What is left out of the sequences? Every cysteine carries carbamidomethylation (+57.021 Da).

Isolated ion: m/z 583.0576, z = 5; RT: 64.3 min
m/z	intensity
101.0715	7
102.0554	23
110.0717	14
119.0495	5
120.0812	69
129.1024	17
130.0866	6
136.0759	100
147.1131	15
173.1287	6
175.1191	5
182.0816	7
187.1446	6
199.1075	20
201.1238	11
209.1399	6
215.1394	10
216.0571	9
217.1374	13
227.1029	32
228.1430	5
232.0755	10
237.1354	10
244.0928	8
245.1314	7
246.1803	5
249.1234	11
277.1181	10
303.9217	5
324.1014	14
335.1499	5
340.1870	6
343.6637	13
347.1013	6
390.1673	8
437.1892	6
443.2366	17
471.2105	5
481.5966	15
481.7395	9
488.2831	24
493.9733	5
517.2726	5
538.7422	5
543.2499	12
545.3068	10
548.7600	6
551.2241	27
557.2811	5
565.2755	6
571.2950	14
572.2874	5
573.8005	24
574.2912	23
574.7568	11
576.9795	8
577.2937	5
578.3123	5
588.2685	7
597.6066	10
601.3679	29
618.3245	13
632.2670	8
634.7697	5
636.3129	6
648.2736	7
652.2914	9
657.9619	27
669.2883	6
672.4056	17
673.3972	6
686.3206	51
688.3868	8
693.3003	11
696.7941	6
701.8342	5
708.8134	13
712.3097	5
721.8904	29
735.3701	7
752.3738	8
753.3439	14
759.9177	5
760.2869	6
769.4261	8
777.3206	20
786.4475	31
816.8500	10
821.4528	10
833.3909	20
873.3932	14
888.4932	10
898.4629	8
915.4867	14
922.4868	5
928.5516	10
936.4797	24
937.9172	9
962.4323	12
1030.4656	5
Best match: YCLNPEYPELSEPTHNHHPHNYY
Match confidence: 99%
Competing matches: none found
Elemental formula: C131H175N35O40S
Calculated monoisotopic mass: 2910.2456 Da
Error: +2.1 ppm
Bond coverage: 12 of 22
Protein match: Calponin-1 (Cnn1, Q08091)
Residues the ladder does not order: Y1-C2, S11-E12, P13-H18, P19-Y22
Peak labels: 136.0759 imm Y, 657.9619 y16+++, 551.2241 b4, 102.0554 imm E, 777.3206 b6, 110.0717 imm H, 873.3932 y14++, 324.1014 b2, 708.8134 y11++, 693.3003 y5, 816.8500 y13++, 937.9172 y15++, 390.1673 PEY internal, 182.0816 y1, 648.2736 b5, 760.2869 b6-NH3, 437.1892 b3, 340.1870 PEL internal, 712.3097 y17+++

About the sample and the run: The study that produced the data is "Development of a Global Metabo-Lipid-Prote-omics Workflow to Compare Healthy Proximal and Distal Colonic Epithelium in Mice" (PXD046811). Species: Mus musculus. Experimental condition: genotype: wild type; health: healthy. Protease for the digest: trypsin. Fragmentation: HCD; instrument: Q Exactive HF-X.